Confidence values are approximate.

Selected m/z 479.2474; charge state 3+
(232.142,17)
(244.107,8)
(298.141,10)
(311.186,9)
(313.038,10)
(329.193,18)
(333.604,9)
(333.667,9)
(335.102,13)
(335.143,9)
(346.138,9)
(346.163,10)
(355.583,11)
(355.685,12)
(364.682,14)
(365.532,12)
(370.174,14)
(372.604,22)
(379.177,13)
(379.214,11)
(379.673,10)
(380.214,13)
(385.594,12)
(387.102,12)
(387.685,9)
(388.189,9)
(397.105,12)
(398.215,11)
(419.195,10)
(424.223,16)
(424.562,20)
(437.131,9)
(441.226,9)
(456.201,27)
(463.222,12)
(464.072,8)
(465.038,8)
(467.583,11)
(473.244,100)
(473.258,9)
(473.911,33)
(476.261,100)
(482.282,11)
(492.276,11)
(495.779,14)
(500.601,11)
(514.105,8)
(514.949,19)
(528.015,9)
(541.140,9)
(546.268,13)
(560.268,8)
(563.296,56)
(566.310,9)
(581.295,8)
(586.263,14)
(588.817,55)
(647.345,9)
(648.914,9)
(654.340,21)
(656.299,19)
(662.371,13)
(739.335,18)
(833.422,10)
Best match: QMWRATVSPGRF, 99%
Modifications: none
Formula: C64H98N20O16S
Cleavages seen: 7 of 11
Protein match: Transmembrane protein 177 (Tmem177, Q8BPE4)
Organism: Mus musculus
Observed mass: 1434.720 Da
Order taken from the database: R4-T6, G10-F12
Ions assigned:
mz,ion
473.244,p-18^3+
476.261,y4
563.296,y5
588.817,y10^2+
654.340,y11^2+
656.299,b5-17
329.193,internal RAT
495.779,y9^2+
546.268,y5-17
379.177,b6-17^2+
662.371,y6
398.215,internal SPGR
379.214,y3
311.186,internal PGR
388.189,b6^2+ M+1
387.685,b6^2+

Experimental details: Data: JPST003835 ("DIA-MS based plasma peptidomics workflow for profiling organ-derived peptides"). Sample from Mus musculus. Protease treatment was omitted before the peptides were measured. The data come from timsTOF HT.